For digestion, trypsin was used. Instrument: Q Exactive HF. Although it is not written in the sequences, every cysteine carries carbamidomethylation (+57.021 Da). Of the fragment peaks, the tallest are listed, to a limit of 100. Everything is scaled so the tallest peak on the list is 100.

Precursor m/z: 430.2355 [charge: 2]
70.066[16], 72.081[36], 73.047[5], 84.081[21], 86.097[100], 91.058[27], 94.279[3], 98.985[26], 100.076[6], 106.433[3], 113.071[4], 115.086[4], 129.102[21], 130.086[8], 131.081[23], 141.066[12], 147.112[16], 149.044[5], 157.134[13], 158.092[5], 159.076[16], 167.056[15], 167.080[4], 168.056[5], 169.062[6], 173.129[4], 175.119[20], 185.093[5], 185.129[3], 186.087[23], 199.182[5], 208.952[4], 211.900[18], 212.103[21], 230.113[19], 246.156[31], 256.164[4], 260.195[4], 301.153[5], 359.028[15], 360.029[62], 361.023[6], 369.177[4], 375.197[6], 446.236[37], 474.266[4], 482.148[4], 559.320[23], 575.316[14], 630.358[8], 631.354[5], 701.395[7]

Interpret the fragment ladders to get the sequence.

With a charge of 2+, the precursor at m/z 430.2355 amounts to 858.456 Da as a neutral molecule.

y series, C-terminal end first, starting from the mass of water plus a proton (19.018):
y1 175.119: +156.101 = R
y2 246.156: +71.037 = A
y3 375.197: +129.041 = E
y4 446.236: +71.039 = A
y5 559.320: +113.084 = L/I
y6 630.358: +71.038 = A
y7 701.395: +71.037 = A
From the final y ion to the whole peptide (MH+): 158.07 = a gap that fits A + S, or G + T (order open)

Take a proton (1.007) as the start and read the b series from the N-terminus:
b2 159.076: +158.069 = a gap that fits A + S, or G + T (order open)
b3 230.113: +71.037 = A
b4 301.153: +71.040 = A

That gives [158.069]AALAEAR; these steps do not settle the rest. Leu and Ile weigh the same, so both are written L.

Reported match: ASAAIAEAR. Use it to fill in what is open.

The gap of 158.069 is AS, calculated 158.069.
The whole peptide comes to 858.456 Da, against 858.456 measured.

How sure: 99%
Assignments:
- y1, 175.119
- y2, 246.156
- y3, 375.197
- y4, 446.236
- y5, 559.320
- y6, 630.358
- y7, 701.395
- b2, 159.076
- b3, 230.113
- b4, 301.153
- y1-17, 158.092
- b2-18, 141.066
- b3-18, 212.103
- a2, 131.081
- AI-28 internal, 157.134
- AI internal, 185.129
- AAI internal, 256.164
- imm. L/I, 86.097